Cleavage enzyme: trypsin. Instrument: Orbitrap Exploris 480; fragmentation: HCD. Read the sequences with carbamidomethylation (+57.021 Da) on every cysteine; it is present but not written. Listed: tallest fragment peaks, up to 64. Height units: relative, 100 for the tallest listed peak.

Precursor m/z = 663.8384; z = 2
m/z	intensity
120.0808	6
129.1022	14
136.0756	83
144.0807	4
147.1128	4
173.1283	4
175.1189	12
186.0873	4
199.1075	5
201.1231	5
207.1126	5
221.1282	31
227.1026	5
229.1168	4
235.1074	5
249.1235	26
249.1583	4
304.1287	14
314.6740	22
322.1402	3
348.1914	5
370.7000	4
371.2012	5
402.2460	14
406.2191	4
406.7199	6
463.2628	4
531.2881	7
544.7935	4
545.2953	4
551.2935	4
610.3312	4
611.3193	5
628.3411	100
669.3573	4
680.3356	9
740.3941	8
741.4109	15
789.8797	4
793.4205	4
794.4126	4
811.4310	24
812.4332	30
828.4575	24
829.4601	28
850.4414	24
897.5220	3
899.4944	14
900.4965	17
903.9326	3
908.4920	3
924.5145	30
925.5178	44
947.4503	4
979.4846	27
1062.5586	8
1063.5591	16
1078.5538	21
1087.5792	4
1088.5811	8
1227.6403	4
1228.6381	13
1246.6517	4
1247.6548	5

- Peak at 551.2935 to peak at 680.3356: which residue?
  A residue mass of 129.0426, that of glutamate (E), matches the observed gap of 129.0421.

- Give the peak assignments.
  175.1189	y1+ +R
551.2935	y4+ +NVY
680.3356	y5+ +E
793.4205	y6+ +I
850.4414	y7+ +G
979.4846	y8+ +E
1078.5538	y9+ +V
249.1235	b2+ +TF
348.1914	b3+ +V
221.1282	a2+
120.0808	immonium F
136.0756	immonium Y

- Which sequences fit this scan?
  {"TFVEGIENVYR": "near certain, 99%"}
Probably mixed in: KLSPENAAIYASLPEGVAR [z=3] - y4+ 402.2460, y5+ 531.2881, y6+ 628.3411, b6+ 669.3573, b7+ 740.3941, b8+ 811.4310, y8+ 828.4575, y9+ 899.4944, b9+ 924.5145, y10+ 1062.5586, b10+ 1087.5792